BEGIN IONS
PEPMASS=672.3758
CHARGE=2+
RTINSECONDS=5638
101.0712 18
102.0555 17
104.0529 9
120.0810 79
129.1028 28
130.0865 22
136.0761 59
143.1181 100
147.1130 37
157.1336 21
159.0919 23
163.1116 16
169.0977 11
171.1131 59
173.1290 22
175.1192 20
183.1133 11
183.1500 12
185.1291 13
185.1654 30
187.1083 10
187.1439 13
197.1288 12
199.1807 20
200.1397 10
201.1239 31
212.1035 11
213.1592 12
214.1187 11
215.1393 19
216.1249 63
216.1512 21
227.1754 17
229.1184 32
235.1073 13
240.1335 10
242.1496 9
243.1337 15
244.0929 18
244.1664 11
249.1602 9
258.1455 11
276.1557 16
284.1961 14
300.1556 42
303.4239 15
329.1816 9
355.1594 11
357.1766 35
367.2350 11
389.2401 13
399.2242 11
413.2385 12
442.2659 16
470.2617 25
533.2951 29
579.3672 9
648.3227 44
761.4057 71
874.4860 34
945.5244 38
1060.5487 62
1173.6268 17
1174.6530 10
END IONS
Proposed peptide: unknown

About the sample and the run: The protease here was trypsin. Fragmentation type: HCD.